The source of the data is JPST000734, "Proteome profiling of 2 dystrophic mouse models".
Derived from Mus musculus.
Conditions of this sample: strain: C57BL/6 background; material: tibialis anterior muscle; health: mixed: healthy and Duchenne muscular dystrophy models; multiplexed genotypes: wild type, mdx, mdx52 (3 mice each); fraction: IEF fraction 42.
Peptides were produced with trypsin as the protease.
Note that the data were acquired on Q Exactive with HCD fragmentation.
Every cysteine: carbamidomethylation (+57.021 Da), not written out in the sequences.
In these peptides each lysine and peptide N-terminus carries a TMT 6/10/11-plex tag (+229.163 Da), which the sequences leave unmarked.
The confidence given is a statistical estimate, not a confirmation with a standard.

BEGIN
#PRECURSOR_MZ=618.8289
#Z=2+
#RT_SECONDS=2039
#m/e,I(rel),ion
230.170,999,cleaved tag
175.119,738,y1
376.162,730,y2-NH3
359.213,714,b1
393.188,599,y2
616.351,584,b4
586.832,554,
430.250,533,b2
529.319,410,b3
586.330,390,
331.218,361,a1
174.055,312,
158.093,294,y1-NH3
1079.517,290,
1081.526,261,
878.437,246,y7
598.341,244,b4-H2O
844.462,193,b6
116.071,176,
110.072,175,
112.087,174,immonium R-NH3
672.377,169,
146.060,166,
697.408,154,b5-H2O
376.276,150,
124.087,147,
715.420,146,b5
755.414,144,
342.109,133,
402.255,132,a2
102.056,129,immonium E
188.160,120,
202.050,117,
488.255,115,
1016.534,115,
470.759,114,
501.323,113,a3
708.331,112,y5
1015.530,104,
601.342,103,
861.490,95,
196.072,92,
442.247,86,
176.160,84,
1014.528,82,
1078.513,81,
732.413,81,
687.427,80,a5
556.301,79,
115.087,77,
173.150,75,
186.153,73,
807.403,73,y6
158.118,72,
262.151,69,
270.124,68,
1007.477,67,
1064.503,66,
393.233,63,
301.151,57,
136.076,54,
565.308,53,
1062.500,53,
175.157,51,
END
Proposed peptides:
  EAVSVEW[Dioxidation]R (0.90)
PTMs: dioxidation on W7 | Chemical formula: C51[13C]4H86N13[15N]O18 | Calculated mass: 1235.6349 Da | Mass error: +6.7 ppm | Share of listed intensity explained: 59% | Bonds covered: 7 of 7 | Protein match: Obscurin (Obscn, A2AAJ9) | Residues: 4950-4957 | Taxon: Mus musculus | Order not shown by the fragments: none